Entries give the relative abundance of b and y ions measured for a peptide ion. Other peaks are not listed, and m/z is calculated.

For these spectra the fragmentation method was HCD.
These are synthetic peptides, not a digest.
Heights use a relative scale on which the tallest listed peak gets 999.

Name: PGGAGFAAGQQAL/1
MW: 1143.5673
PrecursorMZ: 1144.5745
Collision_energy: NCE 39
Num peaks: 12
132.102 96 y1
155.081 309 b2
203.139 53 y2
212.103 976 b3
283.140 999 b4
340.162 906 b5
487.230 691 b6
558.267 353 b7
629.304 117 b8
686.326 34 b9
814.384 39 b10
942.443 10 b11

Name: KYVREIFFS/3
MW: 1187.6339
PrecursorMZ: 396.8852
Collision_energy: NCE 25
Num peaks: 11
106.050 613 y1
253.118 71 y2
292.166 4 b2
338.692 25 b5^2+
395.235 233 b6^2+
468.769 999 b7^2+
542.303 359 b8^2+
547.335 15 b4
676.378 19 b5
789.462 59 b6
936.530 195 b7

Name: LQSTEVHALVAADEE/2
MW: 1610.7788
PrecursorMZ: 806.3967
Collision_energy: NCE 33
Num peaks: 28
148.060 581 y1
242.150 999 b2
277.103 285 y2
329.182 156 b3
392.130 223 y3
398.203 42 b7^2+
433.722 205 b8^2+
463.167 116 y4
490.264 128 b9^2+
534.204 126 y5
539.798 81 b10^2+
559.272 67 b5
633.273 39 y6
658.341 71 b6
668.349 26 b13^2+
795.400 390 b7
866.437 801 b8
954.453 94 y9
979.521 907 b9
1053.521 39 y10
1078.589 558 b10
1149.626 357 b11
1182.564 24 y11
1220.663 128 b12
1283.611 49 y12
1335.690 233 b13
1370.643 218 y13
1464.733 34 b14

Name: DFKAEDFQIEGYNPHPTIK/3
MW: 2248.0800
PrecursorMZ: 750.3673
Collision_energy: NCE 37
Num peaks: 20
147.113 480 y1
260.197 187 y2
263.103 123 b2
298.182 53 y5^2+
346.708 62 y6^2+
353.656 77 b6^2+
361.245 92 y3
458.297 999 y4
462.235 208 b4
591.277 319 b5
595.356 173 y5
692.409 446 y6
706.304 559 b6
806.452 70 y7
853.373 163 b7
969.515 82 y8
981.431 137 b8
1026.537 274 y9
1155.579 234 y10
1268.663 119 y11

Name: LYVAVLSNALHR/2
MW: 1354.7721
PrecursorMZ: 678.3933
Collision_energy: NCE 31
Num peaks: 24
175.119 141 y1
277.155 954 b2
312.178 140 y2
349.191 12 y6^2+
376.223 416 b3
405.733 58 y7^2+
425.262 66 y3
447.260 396 b4
455.267 86 y8^2+
490.785 199 y9^2+
496.299 56 y4
540.320 364 y10^2+
546.329 176 b5
610.342 159 y5
621.851 103 y11^2+
659.413 37 b6
697.374 738 y6
810.458 999 y7
909.526 548 y8
931.525 27 b9
980.564 730 y9
1079.632 376 y10
1181.668 20 b11
1242.695 17 y11

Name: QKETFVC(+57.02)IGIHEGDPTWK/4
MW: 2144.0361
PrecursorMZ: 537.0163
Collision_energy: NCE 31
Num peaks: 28
147.113 164 y1
244.129 9 b4^2+
257.161 15 b2
317.663 32 b5^2+
333.192 244 y2
386.203 14 b3
418.216 10 y11^3+
434.240 50 y3
471.559 37 y12^3+
485.225 293 y8^2+
487.251 58 b4
504.582 15 y13^3+
531.293 999 y4
541.767 31 y9^2+
570.278 375 y10^2+
571.275 114 b15^3+
626.820 324 y11^2+
634.320 198 b5
646.320 16 y5
703.341 156 y6
706.835 578 y12^2+
733.388 66 b6
756.369 139 y13^2+
832.384 177 y7
893.419 11 b7
969.442 213 y8
1082.526 17 y9
1139.548 102 y10

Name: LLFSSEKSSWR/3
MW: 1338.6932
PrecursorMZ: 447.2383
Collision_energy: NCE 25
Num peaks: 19
175.119 9 y1
227.175 90 b2
332.182 6 y5^2+
361.198 5 y2
374.244 2 b3
396.704 5 y6^2+
440.220 65 y7^2+
446.742 2 b8^2+
448.230 10 y3
461.276 1 b4
483.736 147 y8^2+
535.262 51 y4
557.270 999 y9^2+
613.812 303 y10^2+
663.357 31 y5
677.350 1 b6
792.400 13 y6
879.432 28 y7
966.464 22 y8

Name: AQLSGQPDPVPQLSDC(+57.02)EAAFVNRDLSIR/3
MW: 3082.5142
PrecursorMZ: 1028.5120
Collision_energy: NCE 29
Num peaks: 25
175.119 28 y1
200.103 329 b2
313.187 144 b3
375.235 10 y3
400.219 60 b4
457.241 56 b5
488.319 101 y4
585.299 141 b6
775.891 93 y13^2+
833.404 18 y14^2+
876.920 39 y15^2+
933.462 34 y16^2+
993.500 27 b10
997.492 15 y17^2+
1046.018 547 y18^2+
1095.552 22 y19^2+
1144.079 999 y20^2+
1201.592 52 y21^2+
1241.095 18 b23^2+
1250.118 886 y22^2+
1314.148 13 y23^2+
1342.658 90 y24^2+
1386.174 103 y25^2+
1442.717 51 y26^2+
1550.774 23 y13

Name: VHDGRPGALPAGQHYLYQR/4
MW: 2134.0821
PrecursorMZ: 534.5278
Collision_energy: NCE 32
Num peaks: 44
175.119 121 y1
237.135 457 b2
283.146 23 b5^2+
303.178 38 y2
352.162 66 b3
371.698 16 y5^2+
376.868 8 b12^3+
395.701 32 b8^2+
411.544 33 y10^3+
440.227 321 y6^2+
452.243 123 b9^2+
465.241 114 b14^3+
466.241 241 y3
500.770 27 b10^2+
504.257 16 y7^2+
519.595 69 b15^3+
524.276 114 y14^3+
532.767 59 y8^2+
536.288 69 b11^2+
557.290 24 b16^3+
564.799 86 b12^2+
568.286 33 y9^2+
579.325 673 y4
595.317 230 y16^3+
616.812 214 y10^2+
628.828 203 b13^2+
633.659 999 y17^3+
673.354 24 y11^2+
679.345 262 y18^3+
697.358 53 b14^2+
737.383 9 y13^2+
742.388 585 y5
778.889 13 b15^2+
785.910 58 y14^2+
790.395 27 b8
835.432 21 b16^2+
879.447 160 y6
892.471 41 y16^2+
903.480 85 b9
1007.506 10 y7
1064.527 26 y8
1128.591 30 b12
1135.564 22 y9
1232.617 30 y10